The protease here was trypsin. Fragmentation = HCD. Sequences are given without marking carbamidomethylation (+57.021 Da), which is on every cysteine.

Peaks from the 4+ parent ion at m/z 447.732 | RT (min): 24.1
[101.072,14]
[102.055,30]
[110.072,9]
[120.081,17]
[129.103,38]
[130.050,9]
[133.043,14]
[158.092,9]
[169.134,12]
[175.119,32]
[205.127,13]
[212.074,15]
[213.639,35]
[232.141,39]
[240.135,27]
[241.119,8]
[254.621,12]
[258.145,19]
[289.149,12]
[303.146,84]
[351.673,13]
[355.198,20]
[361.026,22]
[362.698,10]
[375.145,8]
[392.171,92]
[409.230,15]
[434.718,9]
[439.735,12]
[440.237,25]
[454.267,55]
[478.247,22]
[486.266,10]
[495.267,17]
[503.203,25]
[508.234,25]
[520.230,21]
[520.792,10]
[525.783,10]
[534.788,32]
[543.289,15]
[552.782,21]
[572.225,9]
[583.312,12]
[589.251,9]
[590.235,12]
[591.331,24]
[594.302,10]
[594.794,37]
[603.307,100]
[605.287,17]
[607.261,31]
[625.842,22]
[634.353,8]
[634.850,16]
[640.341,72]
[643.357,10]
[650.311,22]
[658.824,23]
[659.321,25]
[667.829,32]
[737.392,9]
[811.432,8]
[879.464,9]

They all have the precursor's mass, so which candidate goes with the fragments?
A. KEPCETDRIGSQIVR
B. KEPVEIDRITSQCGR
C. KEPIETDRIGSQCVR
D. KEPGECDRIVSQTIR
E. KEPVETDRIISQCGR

E.

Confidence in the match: 0.99
Peak labels:
m/z 175.119: y1
m/z 232.141: y2
m/z 392.171: y3
m/z 520.230: y4
m/z 607.261: y5
m/z 495.267: y8(2+)
m/z 552.782: y9(2+)
m/z 603.307: y10(2+)
m/z 667.829: y11(2+)
m/z 258.145: b2
m/z 355.198: b3
m/z 454.267: b4
m/z 583.312: b5
m/z 478.247: b8(2+)
m/z 534.788: b9(2+)
m/z 591.331: b10(2+)
m/z 634.850: b11(2+)
m/z 158.092: y1-NH3
m/z 375.145: y3-NH3
m/z 503.203: y4-NH3
m/z 589.251: y5-H2O
m/z 590.235: y5-NH3
m/z 351.673: y6-H2O(2+)
m/z 486.266: y8-H2O(2+)
m/z 594.302: y10-H2O(2+)
m/z 594.794: y10-NH3(2+)
m/z 658.824: y11-H2O(2+)
m/z 659.321: y11-NH3(2+)
m/z 240.135: b2-H2O
m/z 241.119: b2-NH3
m/z 525.783: b9-H2O(2+)
m/z 625.842: b11-H2O(2+)
m/z 101.072: immonium Q
m/z 102.055: immonium E
m/z 133.043: immonium C(cam)